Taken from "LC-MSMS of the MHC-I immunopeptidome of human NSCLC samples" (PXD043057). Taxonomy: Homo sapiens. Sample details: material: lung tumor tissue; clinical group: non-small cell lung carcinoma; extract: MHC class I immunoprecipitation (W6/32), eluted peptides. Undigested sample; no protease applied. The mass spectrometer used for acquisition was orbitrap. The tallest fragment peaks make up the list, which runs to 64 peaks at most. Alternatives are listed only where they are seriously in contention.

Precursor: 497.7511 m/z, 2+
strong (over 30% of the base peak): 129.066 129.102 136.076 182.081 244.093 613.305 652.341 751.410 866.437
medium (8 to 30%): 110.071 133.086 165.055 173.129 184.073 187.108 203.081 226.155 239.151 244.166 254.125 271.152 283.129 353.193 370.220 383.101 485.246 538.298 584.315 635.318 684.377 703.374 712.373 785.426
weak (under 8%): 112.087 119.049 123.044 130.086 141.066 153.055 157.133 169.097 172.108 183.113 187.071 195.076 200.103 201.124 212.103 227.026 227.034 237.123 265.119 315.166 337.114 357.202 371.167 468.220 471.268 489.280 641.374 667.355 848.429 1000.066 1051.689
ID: GADVNRVTY (secure, 99%)
PTMs: none; Formula: C42H67N13O15; Theoretical neutral mass: 993.4880 Da; Mass error: -0.3 ppm; Bonds covered: 7 of 8; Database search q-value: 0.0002; Source protein: NF-kappa-B inhibitor alpha (NFKBIA, P25963); Species: Homo sapiens; Observed mass: 993.488 Da
Matched peaks:
Imm-R-NH3 112.087
b2 129.066
Imm-Y 136.076
internal-VT-CO 173.129
y1 182.081
internal-VT-H2O 183.113
internal-AD 187.071
internal-VT 201.124
b3 244.093
y2-H2O 265.119
internal-NR 271.152
y2 283.129
internal-VNR 370.220
internal-NRVT 471.268
internal-DVNR 485.246
y4 538.298
b6 613.305
y5-NH3 635.318
y5 652.341
a7 684.377
b7 712.373
y6 751.410
y7-H2O 848.429
y7 866.437